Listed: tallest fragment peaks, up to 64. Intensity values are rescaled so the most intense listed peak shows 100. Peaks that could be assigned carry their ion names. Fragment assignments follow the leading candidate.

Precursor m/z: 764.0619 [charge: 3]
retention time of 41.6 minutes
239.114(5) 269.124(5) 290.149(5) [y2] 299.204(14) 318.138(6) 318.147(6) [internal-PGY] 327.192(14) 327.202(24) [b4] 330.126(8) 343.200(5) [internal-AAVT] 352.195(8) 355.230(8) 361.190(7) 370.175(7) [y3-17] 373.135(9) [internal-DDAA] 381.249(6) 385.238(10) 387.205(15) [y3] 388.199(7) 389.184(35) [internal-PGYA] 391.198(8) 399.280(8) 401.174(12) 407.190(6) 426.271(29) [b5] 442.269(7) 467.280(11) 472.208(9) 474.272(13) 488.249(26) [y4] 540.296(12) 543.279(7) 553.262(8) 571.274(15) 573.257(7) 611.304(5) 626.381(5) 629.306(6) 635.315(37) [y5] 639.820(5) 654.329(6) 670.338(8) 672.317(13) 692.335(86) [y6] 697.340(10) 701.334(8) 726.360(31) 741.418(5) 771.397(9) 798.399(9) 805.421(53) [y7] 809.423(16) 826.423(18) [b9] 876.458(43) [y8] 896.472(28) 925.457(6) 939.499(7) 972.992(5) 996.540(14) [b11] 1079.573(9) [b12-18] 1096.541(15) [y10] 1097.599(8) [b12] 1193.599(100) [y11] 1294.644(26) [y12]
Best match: AVGVVVDDAAVTPGYAIGFTPDR
Confidence: very strong, 99%
Elemental formula: C103H160N26O33; Theoretical neutral mass: 2289.1641 Da; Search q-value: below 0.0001; Protein: Conserved membrane spanning protein (CCNA_01502, A0A0H3C885); Location: 37-59; Species: Caulobacter vibrioides; Observed mass: 2289.164 Da; Order not shown by the fragments: A1-V4, V6-A9, A10-V11, G14-Y15, D22-R23

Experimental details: Sample source (organism): Caulobacter vibrioides NA1000. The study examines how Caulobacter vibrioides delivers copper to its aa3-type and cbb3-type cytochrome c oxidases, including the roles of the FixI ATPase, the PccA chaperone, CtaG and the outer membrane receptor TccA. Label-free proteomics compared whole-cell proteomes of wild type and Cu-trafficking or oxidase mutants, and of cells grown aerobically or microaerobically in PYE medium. Experimental condition: strain: NA1000; material: whole cells. Protease for the digest: trypsin. The instrument was timsTOF Pro.